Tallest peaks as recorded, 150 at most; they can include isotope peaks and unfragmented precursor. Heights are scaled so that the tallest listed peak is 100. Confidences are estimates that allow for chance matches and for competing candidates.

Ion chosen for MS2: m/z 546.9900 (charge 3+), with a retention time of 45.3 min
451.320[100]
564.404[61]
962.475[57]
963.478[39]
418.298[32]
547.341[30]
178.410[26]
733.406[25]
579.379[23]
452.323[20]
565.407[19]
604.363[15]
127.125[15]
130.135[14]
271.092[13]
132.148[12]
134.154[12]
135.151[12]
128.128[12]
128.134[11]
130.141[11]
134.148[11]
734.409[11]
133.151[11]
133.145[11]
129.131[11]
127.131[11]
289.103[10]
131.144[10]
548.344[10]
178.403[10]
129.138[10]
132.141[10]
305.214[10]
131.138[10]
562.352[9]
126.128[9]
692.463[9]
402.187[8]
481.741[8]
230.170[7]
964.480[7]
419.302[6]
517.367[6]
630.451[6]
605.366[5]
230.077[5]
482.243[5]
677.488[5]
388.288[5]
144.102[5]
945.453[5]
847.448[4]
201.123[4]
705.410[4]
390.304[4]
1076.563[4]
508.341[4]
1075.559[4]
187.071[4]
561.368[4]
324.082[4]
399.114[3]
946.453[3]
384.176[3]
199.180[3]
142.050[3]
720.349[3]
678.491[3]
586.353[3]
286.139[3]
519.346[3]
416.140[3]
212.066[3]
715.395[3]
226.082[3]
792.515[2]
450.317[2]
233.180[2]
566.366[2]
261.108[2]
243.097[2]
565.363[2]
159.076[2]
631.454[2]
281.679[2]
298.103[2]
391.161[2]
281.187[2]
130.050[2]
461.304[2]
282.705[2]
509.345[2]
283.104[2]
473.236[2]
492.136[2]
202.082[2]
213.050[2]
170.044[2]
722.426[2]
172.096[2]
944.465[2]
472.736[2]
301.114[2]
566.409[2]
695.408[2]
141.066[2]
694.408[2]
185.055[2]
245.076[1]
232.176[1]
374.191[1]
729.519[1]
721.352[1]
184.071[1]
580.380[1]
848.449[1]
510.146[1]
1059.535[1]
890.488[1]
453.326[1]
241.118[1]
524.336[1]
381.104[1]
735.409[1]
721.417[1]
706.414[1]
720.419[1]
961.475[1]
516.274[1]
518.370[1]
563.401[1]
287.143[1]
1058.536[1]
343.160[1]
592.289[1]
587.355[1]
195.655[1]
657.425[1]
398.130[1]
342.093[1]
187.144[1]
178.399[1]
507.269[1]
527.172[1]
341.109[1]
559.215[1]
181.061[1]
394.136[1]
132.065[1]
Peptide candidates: {"(+304.21)-LEGENDLLK(+304.21)": "high"}
Mods: a TMTpro tag on the N-terminus and a TMTpro tag on K9; Molecular formula: C60[13C]14H125N13[15N]4O23; Precursor error: -0.2 ppm; Cleavages seen: 7 of 8; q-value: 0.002; Taxon: Homo sapiens; Neutral mass: 1637.948 Da; Order not shown by the fragments: E2-G3
Explained peaks: 451.320 [y1]; 564.404 [y2]; 282.705 [y2²⁺]; 677.488 [y3]; 792.515 [y4]; 418.298 [b1]; 604.363 [b3]; 733.406 [b4]; 847.448 [b5]; 962.475 [b6]; 1075.559 [b7]; 586.353 [b3-H2O]; 715.395 [b4-H2O]; 944.465 [b6-H2O]; 945.453 [b6-NH3]; 1058.536 [b7-NH3]; 390.304 [a1]; 519.346 [a2]; 705.410 [a4]; 159.076 [EG-CO internal]; 187.071 [EG internal]; 202.082 [ND-CO internal]; 230.077 [ND internal]; 283.104 [GEN-H2O internal]; 301.114 [GEN internal]; 343.160 [NDL internal]; 416.140 [GEND internal]; 305.214 [whole tag]; 126.128 [reporter]; 127.125 [reporter]; 127.131 [reporter]; 128.128 [reporter]; 128.134 [reporter]; 129.131 [reporter]; 129.138 [reporter]; 130.135 [reporter]; 130.141 [reporter]; 131.138 [reporter]; 131.144 [reporter]; 132.141 [reporter]; 132.148 [reporter]; 133.145 [reporter]; 133.151 [reporter]; 134.148 [reporter]; 134.154 [reporter]; 135.151 [reporter]; 419.302 [b1 13C]; 452.323 [y1 13C]; 453.326 [y1 13C2]; 565.407 [y2 13C]; 566.409 [y2 13C2]; 587.355 [b3-H2O 13C]; 605.366 [b3 13C]; 678.491 [y3 13C]; 706.414 [a4 13C]; 734.409 [b4 13C]; 735.409 [b4 13C2]; 848.449 [b5 13C]; 946.453 [b6-NH3 13C]; 963.478 [b6 13C]; 964.480 [b6 13C2]; 1059.535 [b7-NH3 13C]; 1076.563 [b7 13C]

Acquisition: Source species: Homo sapiens. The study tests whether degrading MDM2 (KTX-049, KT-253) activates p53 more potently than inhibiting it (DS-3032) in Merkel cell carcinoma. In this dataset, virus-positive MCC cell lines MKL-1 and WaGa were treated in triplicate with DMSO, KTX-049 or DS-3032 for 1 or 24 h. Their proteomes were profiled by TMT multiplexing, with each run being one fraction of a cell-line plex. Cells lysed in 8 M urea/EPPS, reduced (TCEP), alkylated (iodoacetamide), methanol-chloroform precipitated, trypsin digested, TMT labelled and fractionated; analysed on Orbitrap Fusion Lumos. Digestion was done with trypsin. Tandem mass spectra were obtained on Orbitrap Fusion Lumos by means of HCD fragmentation.